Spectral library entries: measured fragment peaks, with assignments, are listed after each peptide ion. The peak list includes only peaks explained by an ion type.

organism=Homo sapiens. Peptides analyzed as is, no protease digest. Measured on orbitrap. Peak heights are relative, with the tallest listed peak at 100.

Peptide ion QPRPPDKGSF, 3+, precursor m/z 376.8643
84.045 (16.2) immonium Q-NH3
84.081 (51.8) immonium K-NH3
101.071 (4.7) a1
112.087 (13.1) immonium R-NH3
120.081 (100.0) immonium F
166.086 (40.9) y1
337.170 (20.5) b6-H2O++
365.193 (81.6) b3-NH3
401.221 (6.3) b7-H2O++
429.733 (12.0) b8-H2O++
438.237 (10.2) y4
462.245 (5.3) b4-NH3
500.764 (4.9) y9++
553.264 (8.0) y5
650.310 (16.0) y6
674.326 (13.3) b6-NH3
945.490 (18.7) b9-H2O
963.499 (43.0) b9
Probability: 99%

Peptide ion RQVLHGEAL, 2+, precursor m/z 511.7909
101.071 (7.5) immonium Q
110.072 (33.1) immonium H
132.102 (11.7) y1
203.139 (10.6) y2
258.108 (6.8) int GEA
384.232 (6.1) b3
469.322 (5.6) a4
497.319 (26.0) b4
606.381 (4.8) a5
634.377 (56.0) b5
691.397 (49.3) b6
792.445 (37.2) a7
820.443 (100.0) b7
891.478 (43.0) b8
Probability: 99%

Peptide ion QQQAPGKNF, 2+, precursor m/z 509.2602
84.045 (19.0) immonium Q-NH3
84.081 (30.5) immonium K-NH3
87.056 (8.9) immonium N
101.071 (32.0) a1
120.081 (30.0) immonium F
155.081 (5.6) int PG
166.086 (14.7) y1
186.123 (12.0) int GK
226.117 (5.7) int APG
239.113 (19.2) b2-H2O
240.097 (45.6) b2-NH3
257.124 (16.6) b2
263.102 (14.5) y2-NH3
280.129 (15.5) y2
283.176 (47.7) int PGK
354.212 (6.9) int APGK
367.171 (12.9) b3-H2O
368.156 (74.5) b3-NH3
397.218 (19.6) int PGKN
426.719 (5.8) b8++
438.211 (28.1) b4-H2O
439.197 (15.1) b4-NH3
545.272 (17.9) y5-NH3
562.297 (100.0) y5
592.280 (13.1) b6-H2O
633.334 (17.9) y6
720.381 (13.0) b7-H2O
Probability: 99%

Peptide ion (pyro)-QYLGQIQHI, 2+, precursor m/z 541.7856
84.045 (4.6) a1
86.097 (100.0) immonium L/I
101.071 (6.8) immonium Q
110.072 (9.8) immonium H
136.075 (17.4) immonium Y
171.113 (5.5) int LG
186.087 (8.0) int GQ
242.149 (1.7) int QI
247.108 (11.1) a2
251.151 (2.1) y2-H2O
269.161 (39.3) y2
275.103 (1.3) b2
299.172 (7.8) int LGQ
360.191 (5.3) a3
379.208 (13.5) y3-H2O
380.193 (12.7) y3-NH3
388.186 (14.1) b3
397.218 (7.2) y3
445.210 (3.9) b4
510.308 (11.7) y4
621.338 (5.4) y5-NH3
638.366 (3.3) y5
678.357 (10.6) y6-NH3
695.385 (35.0) y6
808.464 (1.1) y7
Probability: 99%